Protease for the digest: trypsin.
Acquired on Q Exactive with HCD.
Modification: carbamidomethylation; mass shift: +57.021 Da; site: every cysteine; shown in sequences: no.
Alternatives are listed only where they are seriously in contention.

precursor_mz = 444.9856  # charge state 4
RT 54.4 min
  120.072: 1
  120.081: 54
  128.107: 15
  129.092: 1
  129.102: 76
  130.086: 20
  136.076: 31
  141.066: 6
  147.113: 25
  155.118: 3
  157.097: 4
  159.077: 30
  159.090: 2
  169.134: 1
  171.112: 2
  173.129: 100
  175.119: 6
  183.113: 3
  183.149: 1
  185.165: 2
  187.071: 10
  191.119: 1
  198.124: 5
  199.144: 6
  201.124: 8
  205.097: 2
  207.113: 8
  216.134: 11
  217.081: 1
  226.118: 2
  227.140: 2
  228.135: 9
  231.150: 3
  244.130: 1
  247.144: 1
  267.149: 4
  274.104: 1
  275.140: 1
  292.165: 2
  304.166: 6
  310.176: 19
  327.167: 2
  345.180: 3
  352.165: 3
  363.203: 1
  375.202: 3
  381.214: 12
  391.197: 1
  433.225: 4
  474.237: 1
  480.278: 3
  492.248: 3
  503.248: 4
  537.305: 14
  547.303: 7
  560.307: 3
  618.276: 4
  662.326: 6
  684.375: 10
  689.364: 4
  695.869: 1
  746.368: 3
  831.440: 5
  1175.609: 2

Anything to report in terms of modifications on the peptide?
No, none.

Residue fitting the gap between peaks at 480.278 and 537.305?
The spacing comes out at 57.027. That corresponds to glycine (G), residue mass 57.021.

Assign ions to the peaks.
immonium F (120.08); y(1)-H2O (129.10); y(1)-NH3 (130.09); immonium Y (136.08); int AS-H2O (141.07); y(1) (147.11); int GV (157.10); int AS (159.08); int VA (171.11); a(2) (173.13); b(2)-H2O (183.11); int DA (187.07); int SK-H2O (198.12); b(2) (201.12); int FG (205.10); int SK (216.13); int TD (217.08); int GVA (228.14); int DK (244.13); int DAS (274.10); y(2)-H2O (292.17); int FGV (304.17); y(2) (310.18); int KTD-H2O (327.17); int KTD (345.18); int FFG (352.17); y(3)-H2O (363.20); int FGVA (375.20); y(3) (381.21); int DKF (391.20); y(4) (480.28); int TDKF (492.25); y(5) (537.31); y(6) (684.38); y(12)++ (695.87); y(7) (831.44); y(10) (1175.61)

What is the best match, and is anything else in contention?
SIDASKTDKFFGVAYK (99%)

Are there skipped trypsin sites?
Cleavage was missed after K6 and K9, for a total of 2.

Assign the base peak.
The peak at m/z 173.129 comes from a(2), that is, the first 2 residues (SI), charge 1+, minus CO.